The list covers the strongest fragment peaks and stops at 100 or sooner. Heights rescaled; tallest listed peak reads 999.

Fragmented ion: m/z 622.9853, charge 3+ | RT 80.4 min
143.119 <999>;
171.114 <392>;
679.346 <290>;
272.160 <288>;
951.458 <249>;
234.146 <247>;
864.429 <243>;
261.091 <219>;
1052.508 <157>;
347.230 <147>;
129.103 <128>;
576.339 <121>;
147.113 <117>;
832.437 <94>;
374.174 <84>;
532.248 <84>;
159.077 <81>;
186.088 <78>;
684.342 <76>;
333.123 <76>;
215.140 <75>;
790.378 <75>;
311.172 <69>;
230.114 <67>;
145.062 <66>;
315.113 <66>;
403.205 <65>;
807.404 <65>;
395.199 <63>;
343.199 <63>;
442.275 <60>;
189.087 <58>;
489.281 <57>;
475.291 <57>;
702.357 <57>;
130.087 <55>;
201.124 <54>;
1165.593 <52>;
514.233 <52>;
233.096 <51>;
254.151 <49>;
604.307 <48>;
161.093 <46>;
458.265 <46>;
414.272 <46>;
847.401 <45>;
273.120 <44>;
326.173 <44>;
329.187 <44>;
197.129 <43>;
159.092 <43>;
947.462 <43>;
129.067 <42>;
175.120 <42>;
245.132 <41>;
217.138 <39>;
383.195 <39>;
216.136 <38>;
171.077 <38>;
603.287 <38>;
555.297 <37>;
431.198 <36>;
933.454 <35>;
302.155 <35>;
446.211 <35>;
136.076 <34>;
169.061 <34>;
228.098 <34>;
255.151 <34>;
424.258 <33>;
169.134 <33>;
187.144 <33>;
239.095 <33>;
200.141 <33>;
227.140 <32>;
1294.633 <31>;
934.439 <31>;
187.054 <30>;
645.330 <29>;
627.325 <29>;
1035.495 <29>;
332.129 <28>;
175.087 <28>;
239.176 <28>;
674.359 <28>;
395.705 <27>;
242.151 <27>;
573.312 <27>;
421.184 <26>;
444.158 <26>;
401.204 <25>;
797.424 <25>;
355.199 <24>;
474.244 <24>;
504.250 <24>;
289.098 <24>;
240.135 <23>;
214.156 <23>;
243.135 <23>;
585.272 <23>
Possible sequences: {"AVTGLMELTSGQCTQLSK": "confident, 99%"}
Chemical formula: C77H135N21O28S2; Precursor mass error: +6.1 ppm; Intensity explained: 81%; Cleavages seen: 15 of 17; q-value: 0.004; Species: Kuenenia stuttgartiensis; Measured neutral mass: 1865.934 Da; Residues the ladder does not order: A1-V2, L5-M6
Peak labels:
mz,ion
129.103,y1-H2O
130.087,y1-NH3
143.119,a2
145.062,int. SG
147.113,y1
159.077,int. TG
161.093,int. TS-CO
171.077,int. TS-H2O
171.114,b2
186.088,int. GQ
187.144,int. LT-CO
189.087,int. TS
197.129,int. LT-H2O
201.124,int. VT
214.156,int. QL-CO
215.140,int. LT
216.136,y2-H2O
217.138,int. LM-CO
230.114,int. TQ
233.096,int. ME-CO
234.146,y2
242.151,int. QL
243.135,int. EL
245.132,int. LM
254.151,b3-H2O
261.091,int. ME
272.160,b3
273.120,int. SGQ
289.098,int. GQC
302.155,int. GLM
311.172,b4-H2O
315.113,int. QCT-H2O
329.187,b4
333.123,int. QCT
343.199,int. TQL
347.230,y3
374.174,int. LME
395.199,y7-H2O^2+
403.205,int. TGLM
424.258,b5-H2O
431.198,int. GLME
446.211,int. CTQL
458.265,y4-NH3
475.291,y4
555.297,b6-H2O
573.312,b6
576.339,y5
674.359,a7
679.346,y6
684.342,b7-H2O
702.357,b7
790.378,y7-NH3
797.424,b8-H2O
807.404,y7
847.401,y8-NH3
864.429,y8
933.454,y9-H2O
934.439,y9-NH3
951.458,y9
1052.508,y10
1165.593,y11
1294.633,y12

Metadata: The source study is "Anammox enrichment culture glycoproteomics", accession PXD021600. Organisms in this study: Candidatus Kuenenia stuttgartensis and Candidatus Brocadia sapporoensis. The sample: material: enrichment culture biomass. The protease here was trypsin. Fragment spectra were generated by HCD and measured on Q Exactive.